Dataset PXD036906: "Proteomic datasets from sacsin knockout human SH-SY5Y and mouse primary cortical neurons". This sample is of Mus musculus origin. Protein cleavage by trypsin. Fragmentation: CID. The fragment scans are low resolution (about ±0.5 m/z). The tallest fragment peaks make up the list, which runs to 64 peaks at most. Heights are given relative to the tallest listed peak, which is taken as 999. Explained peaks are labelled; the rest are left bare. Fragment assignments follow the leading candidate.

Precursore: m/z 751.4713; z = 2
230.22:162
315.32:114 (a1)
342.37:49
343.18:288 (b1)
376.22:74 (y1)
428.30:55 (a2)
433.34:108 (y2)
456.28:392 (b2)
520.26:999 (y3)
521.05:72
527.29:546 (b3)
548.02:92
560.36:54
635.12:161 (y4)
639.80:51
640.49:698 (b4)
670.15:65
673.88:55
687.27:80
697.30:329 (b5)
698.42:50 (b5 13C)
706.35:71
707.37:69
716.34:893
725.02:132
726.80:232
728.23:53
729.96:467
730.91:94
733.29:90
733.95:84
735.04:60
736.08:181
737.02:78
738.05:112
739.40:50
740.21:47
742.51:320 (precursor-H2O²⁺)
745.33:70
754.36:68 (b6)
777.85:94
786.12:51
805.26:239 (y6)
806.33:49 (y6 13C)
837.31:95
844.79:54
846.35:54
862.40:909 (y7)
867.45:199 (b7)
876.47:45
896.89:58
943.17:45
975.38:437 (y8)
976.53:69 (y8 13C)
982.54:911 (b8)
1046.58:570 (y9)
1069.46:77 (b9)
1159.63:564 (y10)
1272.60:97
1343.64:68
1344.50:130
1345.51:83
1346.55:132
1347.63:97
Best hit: (+229.16)-IIALGGLDSGK(+229.16) (prob. 0.99)
Formula: C62[13C]8H122N14[15N]2O19
Monoisotopic mass: 1500.9281 Da
Precursor mass error: -0.1 ppm
Matched intensity: 64%
Backbone bonds with an ion: 10 of 10
Protein: Protocadherin Fat 3 (Fat3, Q8BNA6)
Residues: 3604-3614
Protein's organism: Mus musculus
Order not fixed by the main ion series: none